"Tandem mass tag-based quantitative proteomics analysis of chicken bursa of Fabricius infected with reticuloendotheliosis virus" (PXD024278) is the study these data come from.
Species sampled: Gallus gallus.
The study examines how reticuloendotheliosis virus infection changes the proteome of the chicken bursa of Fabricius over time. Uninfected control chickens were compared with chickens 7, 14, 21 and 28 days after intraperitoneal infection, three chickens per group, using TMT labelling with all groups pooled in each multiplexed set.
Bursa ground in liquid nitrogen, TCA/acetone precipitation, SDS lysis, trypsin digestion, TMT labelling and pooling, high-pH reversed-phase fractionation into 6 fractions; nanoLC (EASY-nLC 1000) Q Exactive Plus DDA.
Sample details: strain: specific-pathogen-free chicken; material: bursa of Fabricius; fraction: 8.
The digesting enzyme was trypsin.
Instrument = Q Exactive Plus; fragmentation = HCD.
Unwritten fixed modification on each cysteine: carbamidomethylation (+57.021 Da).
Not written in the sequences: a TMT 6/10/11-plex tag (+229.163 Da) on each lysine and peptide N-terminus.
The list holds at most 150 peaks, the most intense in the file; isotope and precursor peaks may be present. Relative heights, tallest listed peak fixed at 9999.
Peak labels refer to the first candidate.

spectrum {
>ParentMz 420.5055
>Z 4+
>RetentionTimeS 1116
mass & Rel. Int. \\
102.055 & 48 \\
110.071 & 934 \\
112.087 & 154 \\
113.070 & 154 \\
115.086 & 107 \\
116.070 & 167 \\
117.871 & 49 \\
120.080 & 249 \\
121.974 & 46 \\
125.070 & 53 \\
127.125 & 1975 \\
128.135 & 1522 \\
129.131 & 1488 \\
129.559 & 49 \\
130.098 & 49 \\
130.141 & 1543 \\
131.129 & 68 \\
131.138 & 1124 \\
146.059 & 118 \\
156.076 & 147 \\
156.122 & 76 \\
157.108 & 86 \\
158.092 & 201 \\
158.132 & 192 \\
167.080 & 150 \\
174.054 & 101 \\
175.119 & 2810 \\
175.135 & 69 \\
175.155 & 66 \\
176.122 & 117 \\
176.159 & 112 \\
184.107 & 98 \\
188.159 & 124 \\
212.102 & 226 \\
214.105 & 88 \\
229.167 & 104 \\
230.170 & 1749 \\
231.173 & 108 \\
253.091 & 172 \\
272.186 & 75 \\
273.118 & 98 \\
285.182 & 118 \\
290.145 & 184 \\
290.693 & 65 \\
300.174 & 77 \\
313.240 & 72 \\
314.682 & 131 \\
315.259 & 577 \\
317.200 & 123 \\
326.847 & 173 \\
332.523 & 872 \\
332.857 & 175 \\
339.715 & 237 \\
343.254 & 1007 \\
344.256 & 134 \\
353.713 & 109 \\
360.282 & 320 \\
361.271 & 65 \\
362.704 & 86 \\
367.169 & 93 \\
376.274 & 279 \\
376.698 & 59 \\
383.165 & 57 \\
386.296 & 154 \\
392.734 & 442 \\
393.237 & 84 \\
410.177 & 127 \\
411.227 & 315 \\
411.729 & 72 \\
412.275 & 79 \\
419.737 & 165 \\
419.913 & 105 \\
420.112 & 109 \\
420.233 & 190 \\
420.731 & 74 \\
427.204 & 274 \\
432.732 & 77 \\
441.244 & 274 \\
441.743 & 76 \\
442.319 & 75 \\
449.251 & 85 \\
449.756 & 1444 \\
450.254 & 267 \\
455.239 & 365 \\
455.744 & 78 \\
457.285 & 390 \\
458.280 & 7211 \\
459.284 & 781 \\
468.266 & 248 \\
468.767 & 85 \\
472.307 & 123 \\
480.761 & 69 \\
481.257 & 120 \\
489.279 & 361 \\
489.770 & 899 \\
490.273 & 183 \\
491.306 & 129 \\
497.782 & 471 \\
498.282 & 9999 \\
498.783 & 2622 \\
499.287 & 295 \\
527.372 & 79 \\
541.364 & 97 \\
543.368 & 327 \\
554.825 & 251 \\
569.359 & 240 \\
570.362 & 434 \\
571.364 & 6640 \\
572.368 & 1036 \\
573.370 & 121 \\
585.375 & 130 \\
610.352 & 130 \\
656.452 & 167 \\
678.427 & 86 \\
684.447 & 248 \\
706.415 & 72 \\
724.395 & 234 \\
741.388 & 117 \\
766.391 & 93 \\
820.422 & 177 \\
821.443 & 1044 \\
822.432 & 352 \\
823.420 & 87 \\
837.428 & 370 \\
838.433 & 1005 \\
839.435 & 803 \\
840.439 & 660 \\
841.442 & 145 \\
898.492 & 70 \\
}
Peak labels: 175.119 is y1; 290.145 is y2; 427.204 is y3; 214.105 is y3^2+; 392.734 is y4^2+; 449.756 is y5^2+; 300.174 is y5^3+; 498.282 is y6^2+; 332.523 is y6^3+; 554.825 is y7^2+; 343.254 is b1; 458.280 is b2; 571.364 is b3; 684.447 is b4; 157.108 is y1-H2O; 158.092 is y1-NH3; 273.118 is y2-NH3; 410.177 is y3-NH3; 441.244 is y5-NH3^2+; 489.279 is y6-H2O^2+; 489.770 is y6-NH3^2+; 315.259 is a1; 543.368 is a3; 656.452 is a4; 184.107 is internal PN-CO; 212.102 is internal PN; 253.091 is internal HD; 472.307 is internal NK; 569.359 is internal PNK; 610.352 is internal KHD; 706.415 is internal PNKH; 724.395 is internal NKHD; 821.443 is internal PNKHD; 110.071 is immonium H; 112.087 is immonium R-NH3; 230.170 is cleaved tag; 127.125 is reporter ion; 128.135 is reporter ion; 129.131 is reporter ion; 130.141 is reporter ion; 131.138 is reporter ion; 176.122 is y1 M+1; 231.173 is cleaved tag M+1; 332.857 is y6^3+ M+1; 344.256 is b1 M+1; 393.237 is y4^2+ M+1; 441.743 is y5-NH3^2+ M+1; 450.254 is y5^2+ M+1; 459.284 is b2 M+1; 490.273 is y6-NH3^2+ M+1; 498.783 is y6^2+ M+1; 499.287 is y6^2+ M+2; 572.368 is b3 M+1; 573.370 is b3 M+2
Hits:
1) IN[Deamidated]LIPNKHDR	almost certain, 99%
Calculated monoisotopic mass: 1677.9932 Da
Explained intensity: 81%
Cleavages seen: 9 of 9
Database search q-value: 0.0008
Observed mass: 1677.993 Da
Order not fixed by the main ion series: none